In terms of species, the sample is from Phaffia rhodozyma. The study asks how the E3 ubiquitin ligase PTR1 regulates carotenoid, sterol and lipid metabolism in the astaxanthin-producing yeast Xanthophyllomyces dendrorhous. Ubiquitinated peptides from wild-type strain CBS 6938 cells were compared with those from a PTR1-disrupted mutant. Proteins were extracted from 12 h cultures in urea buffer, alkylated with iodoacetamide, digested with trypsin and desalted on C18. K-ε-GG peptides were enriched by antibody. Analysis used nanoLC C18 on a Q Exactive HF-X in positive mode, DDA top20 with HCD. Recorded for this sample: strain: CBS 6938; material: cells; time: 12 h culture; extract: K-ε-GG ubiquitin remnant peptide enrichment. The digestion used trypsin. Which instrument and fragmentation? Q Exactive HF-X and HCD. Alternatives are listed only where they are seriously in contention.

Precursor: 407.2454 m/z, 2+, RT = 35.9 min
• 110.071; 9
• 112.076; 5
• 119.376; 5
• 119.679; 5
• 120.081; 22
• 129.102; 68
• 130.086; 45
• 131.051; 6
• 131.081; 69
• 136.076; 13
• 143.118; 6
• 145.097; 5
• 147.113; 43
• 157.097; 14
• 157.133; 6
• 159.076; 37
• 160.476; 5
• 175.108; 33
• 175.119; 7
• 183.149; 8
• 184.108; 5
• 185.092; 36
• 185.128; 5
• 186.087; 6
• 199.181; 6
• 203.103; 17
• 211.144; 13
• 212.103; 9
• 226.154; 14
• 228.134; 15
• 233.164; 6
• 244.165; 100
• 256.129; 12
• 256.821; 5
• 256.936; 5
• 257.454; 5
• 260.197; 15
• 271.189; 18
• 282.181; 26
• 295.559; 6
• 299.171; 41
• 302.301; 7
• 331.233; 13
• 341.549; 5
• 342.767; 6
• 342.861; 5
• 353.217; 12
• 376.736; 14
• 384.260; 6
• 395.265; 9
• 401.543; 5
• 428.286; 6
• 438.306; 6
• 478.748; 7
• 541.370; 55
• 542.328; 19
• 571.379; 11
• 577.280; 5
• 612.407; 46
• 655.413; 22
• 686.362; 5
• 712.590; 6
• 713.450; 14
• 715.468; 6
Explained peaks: {"y1": 147.113, "y2": 244.165, "y4": 428.286, "y5": 542.328, "y6": 655.413, "b2": 159.076, "y1-H2O": 129.102, "y1-NH3": 130.086, "y2-H2O": 226.154, "a2": 131.081, "int(AIP)": 282.181, "int(ALN)": 299.171}
Best hit: SALNAIPK
Assignment confidence: 0.99
Formula: C36H64N10O11
Calculated mass: 812.4756 Da
Explained intensity: 46%
Bond coverage: 5 of 7
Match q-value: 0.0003
From protein: Uncharacterized conserved protein (A0A0F7SRA3)
Precursor neutral mass: 812.476 Da
Order not shown by the fragments: S1-A2, A5-I6
Probably co-isolated: TTAPLALK, 2+, precursor 407.76. Ions: b2 203.103, y2 260.197, y3 331.233, y5 541.370, y6 612.407, y7 713.450